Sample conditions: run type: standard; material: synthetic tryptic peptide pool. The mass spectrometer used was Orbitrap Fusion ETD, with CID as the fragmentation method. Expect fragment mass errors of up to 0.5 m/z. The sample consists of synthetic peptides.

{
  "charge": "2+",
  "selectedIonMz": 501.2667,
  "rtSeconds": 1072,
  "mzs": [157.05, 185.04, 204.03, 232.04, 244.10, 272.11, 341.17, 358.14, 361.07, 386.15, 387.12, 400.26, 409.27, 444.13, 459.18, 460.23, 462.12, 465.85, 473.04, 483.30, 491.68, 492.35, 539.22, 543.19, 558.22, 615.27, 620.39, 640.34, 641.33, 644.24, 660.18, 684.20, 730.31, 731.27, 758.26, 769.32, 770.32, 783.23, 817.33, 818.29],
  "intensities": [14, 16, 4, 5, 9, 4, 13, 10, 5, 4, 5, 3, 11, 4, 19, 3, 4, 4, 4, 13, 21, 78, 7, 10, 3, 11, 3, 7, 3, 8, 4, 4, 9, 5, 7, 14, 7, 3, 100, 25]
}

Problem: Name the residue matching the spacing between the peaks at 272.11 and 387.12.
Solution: The difference is 115.01, which corresponds to aspartate (D), residue mass 115.03.

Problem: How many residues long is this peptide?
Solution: The peptide has 10 residues.

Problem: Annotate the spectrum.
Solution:
y3+ 358.14
y4+ 459.18
y5+ 558.22
y6+ 615.27
y7+ 730.31
y8+ 817.33
y8++ 409.27
y9++ 465.85
b2+ 185.04
b3+ 272.11
b4+ 387.12
b5+ 444.13
b6+ 543.19
b7+ 644.24
b8+ 758.26
y3-NH3+ 341.17
a2+ 157.05
y2+ or a3+ 244.10
precursor-H2O++ 492.35
y4+ isotope 460.23
y7+ isotope 731.27
y8+ isotope 818.29

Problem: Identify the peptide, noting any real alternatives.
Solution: AISDGVTNPK (prob. 0.99)

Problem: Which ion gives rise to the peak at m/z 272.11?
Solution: It is b3+ at m/z 272.11: the first 3 residues (AIS), charge 1+.

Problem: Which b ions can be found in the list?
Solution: b2, b3, b4, b5, b6, b7 and b8.

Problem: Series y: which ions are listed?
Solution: y3, y4, y5, y6, y7, y8 and y9.

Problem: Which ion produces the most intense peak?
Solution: The signal at m/z 817.33 corresponds to y8+, namely the last 8 residues (SDGVTNPK), charge 1+.